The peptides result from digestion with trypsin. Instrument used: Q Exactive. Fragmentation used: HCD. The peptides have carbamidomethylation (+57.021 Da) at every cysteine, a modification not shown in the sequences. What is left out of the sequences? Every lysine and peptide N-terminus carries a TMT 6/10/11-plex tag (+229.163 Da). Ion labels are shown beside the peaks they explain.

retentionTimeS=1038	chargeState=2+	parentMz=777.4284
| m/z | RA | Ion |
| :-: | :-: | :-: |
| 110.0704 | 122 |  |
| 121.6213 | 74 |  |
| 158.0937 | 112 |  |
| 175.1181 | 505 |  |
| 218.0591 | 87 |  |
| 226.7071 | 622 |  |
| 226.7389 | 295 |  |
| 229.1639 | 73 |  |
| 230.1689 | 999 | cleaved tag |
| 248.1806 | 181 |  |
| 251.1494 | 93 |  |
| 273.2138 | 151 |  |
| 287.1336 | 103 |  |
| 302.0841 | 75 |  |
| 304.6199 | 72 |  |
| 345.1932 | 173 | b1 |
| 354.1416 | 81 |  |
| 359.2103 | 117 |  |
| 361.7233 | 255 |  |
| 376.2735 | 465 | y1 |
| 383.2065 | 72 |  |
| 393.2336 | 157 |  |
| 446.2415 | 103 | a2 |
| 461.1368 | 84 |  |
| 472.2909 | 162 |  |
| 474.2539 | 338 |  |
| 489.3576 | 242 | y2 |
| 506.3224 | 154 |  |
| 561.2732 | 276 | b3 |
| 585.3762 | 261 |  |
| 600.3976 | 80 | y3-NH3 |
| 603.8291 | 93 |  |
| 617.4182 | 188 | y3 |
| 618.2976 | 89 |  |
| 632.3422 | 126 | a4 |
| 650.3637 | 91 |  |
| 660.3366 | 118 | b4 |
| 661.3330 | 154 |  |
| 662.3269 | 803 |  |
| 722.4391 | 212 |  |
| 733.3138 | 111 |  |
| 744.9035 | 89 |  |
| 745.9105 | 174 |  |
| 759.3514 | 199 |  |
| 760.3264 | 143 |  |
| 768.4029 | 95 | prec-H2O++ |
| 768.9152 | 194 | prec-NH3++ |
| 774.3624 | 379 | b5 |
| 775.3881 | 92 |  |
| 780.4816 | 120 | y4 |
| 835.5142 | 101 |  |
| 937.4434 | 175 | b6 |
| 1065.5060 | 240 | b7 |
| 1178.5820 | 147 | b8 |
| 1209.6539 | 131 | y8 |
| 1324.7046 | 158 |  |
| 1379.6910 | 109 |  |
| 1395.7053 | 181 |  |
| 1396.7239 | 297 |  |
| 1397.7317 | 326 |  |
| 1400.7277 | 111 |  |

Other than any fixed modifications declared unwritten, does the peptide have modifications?
No, nothing to report.

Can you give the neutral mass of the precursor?
Taking the proton mass 1.00728 off the m/z and then multiplying by 2 gives 1552.842 Da.

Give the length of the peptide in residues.
The peptide is 9 residues long.

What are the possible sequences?
* DESVNYQLK 99%

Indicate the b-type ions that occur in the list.
b1, b3, b4, b5, b6, b7 and b8.

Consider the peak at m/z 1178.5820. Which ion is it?
m/z 1178.5820, ion b8, the first 8 residues (DESVNYQL), charge 1+.